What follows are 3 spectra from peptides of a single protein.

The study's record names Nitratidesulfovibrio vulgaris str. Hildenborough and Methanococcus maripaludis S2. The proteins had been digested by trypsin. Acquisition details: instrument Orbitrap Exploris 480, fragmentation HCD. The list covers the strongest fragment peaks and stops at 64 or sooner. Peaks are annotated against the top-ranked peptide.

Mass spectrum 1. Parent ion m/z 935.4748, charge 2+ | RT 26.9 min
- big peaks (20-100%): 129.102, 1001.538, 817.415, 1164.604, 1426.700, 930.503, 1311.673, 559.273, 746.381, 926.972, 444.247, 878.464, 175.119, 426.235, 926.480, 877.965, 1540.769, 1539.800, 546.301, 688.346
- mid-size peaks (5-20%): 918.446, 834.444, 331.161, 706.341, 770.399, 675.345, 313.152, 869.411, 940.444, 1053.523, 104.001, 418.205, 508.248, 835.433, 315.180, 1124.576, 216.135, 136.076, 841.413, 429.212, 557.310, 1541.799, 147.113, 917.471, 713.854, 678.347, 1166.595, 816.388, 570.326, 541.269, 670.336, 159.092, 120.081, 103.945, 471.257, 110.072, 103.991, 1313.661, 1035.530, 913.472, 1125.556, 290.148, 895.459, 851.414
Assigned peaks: 120.081 (imm F), 136.076 (imm Y), 175.119 (y1), 216.135 (SK internal), 290.148 (y2), 313.152 (b3-H2O), 331.161 (b3), 418.205 (y3), 426.235 (b4-H2O), 444.247 (b4), 541.269 (b5-H2O), 546.301 (y4), 559.273 (b5), 675.345 (y5), 678.347 (a6), 706.341 (b6), 713.854 (y12^2), 746.381 (y6), 770.399 (y13^2), 817.415 (y7), 834.444 (y14^2), 841.413 (a7), 869.411 (b7), 877.965 (y15^2), 878.464 (y15^2 isotope), 913.472 (y8-NH3), 930.503 (y8), 940.444 (b8), 1001.538 (y9), 1053.523 (b9), 1124.576 (b10), 1164.604 (y10), 1311.673 (y11), 1426.700 (y12), 1539.800 (y13)
Proposed peptide: DSKLDFYALAAEKQDR, probability 99%

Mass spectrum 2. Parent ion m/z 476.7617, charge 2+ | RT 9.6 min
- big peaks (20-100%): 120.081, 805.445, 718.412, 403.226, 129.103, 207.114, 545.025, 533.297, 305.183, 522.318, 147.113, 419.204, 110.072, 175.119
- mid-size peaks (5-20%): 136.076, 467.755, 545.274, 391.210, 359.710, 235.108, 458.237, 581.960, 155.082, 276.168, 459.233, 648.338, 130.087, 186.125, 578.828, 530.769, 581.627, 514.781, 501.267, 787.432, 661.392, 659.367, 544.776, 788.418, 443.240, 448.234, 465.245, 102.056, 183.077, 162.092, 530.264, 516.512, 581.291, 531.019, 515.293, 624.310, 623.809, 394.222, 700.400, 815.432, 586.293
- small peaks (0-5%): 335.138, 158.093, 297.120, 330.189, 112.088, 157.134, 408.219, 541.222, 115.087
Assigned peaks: 120.081 (imm F), 129.103 (y1-H2O), 130.087 (y1-NH3), 147.113 (y1), 186.125 (GK internal), 207.114 (a2), 235.108 (b2), 305.183 (y3), 359.710 (y7^2), 394.222 (y8-H2O^2), 403.226 (y8^2), 467.755 (p-H2O^2), 533.297 (y5), 648.338 (b6), 661.392 (y6), 700.400 (y7-H2O), 718.412 (y7), 787.432 (y8-H2O), 788.418 (y8-NH3), 805.445 (y8)
Proposed peptide: FSGKLDGTK, probability 99%

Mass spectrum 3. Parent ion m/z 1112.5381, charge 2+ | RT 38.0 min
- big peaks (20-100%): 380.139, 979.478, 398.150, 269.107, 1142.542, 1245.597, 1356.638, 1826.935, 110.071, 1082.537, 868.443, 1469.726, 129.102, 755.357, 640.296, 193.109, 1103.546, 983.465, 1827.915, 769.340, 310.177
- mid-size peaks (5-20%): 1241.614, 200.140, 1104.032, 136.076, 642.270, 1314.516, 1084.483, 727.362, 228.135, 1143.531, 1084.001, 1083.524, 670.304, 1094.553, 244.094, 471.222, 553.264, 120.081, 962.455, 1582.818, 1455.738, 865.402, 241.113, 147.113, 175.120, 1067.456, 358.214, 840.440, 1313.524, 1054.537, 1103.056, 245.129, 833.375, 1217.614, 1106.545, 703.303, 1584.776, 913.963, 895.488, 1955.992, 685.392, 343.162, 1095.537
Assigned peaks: 110.071 (imm H), 120.081 (imm F), 129.102 (y1-H2O), 136.076 (imm Y), 147.113 (y1), 241.113 (a2), 244.094 (NE internal), 245.129 (PF internal), 269.107 (b2), 310.177 (y2), 358.214 (PFL internal), 380.139 (b3-H2O), 398.150 (b3), 553.264 (y4), 640.296 (y5), 642.270 (b5), 670.304 (y11-NH3^2), 685.392 (PFLIDV internal), 727.362 (a6), 755.357 (b6), 769.340 (y6), 865.402 (y7-NH3), 868.443 (b7), 913.963 (y15^2), 962.455 (y8-NH3), 979.478 (y8), 983.465 (b8), 1054.537 (a9), 1082.537 (b9), 1104.032 (p-NH3^2), 1142.542 (y9), 1217.614 (a10), 1241.614 (y10), 1245.597 (b10), 1356.638 (y11), 1455.738 (b12), 1469.726 (y12), 1582.818 (y13), 1584.776 (b13), 1826.935 (y15)
Proposed peptide: HMEPFLIDVYPIESNEYK, probability 99%

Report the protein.
Transcriptional regulator related protein (MMP0568, Q6LZQ6, Methanococcus maripaludis).

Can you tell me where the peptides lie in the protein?
FSGKLDGTK (69-77), DSKLDFYALAAEKQDR (78-93), HMEPFLIDVYPIESNEYK (94-111).

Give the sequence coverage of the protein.
Residues covered: 43; residues in the protein: 173; coverage: 25%.